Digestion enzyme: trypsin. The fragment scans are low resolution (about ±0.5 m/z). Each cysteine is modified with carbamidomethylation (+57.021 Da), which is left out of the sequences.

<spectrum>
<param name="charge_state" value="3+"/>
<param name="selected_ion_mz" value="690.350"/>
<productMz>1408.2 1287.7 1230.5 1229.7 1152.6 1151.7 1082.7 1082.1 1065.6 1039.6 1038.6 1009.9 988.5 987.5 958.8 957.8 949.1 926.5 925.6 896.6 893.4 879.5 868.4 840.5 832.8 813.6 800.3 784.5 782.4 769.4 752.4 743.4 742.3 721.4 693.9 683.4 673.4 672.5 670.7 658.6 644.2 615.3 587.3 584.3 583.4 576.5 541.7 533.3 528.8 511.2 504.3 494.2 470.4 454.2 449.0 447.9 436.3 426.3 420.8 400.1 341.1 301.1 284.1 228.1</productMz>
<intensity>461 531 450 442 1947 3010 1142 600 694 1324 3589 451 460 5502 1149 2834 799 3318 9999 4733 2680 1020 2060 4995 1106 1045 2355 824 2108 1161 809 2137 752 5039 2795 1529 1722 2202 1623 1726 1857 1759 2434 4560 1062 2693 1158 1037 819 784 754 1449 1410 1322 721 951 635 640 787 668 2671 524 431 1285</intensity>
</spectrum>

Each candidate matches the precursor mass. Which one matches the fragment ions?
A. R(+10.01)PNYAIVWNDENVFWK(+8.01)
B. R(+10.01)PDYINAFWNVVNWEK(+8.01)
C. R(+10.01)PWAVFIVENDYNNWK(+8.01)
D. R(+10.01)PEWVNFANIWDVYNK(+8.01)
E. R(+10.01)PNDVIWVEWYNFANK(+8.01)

Which one? B, R(+10.01)PDYINAFWNVVNWEK(+8.01).

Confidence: 99%
Fragment assignments: 987.5 [b8+]; 840.5 [b7+]; 896.6 [y7+]; 584.3 [y4+]; 957.8 [b15++]; 693.9 [b11++]; 893.4 [b14++]; 587.3 [b9++]; 800.3 [b13++]; 743.4 [b12++]; 782.4 [y6+]; 644.2 [b10++]; 615.3 [y9++]; 683.4 [y5+]; 494.2 [b8++]; 470.4 [y3+]; 769.4 [b6+]; 541.7 [y8++]; 1082.7 [y8+]; 533.3 [y8-NH3++ or y8-H2O++]; 879.5 [y7-NH3+]; 752.4 [b6-NH3+]; 949.1 [b15-H2O++]; 420.8 [b7++]; 1065.6 [y8-NH3+]; 1287.7 [b10+]; 988.5 [b8+ isotope]; 1229.7 [y9+]; 284.1 [y2+]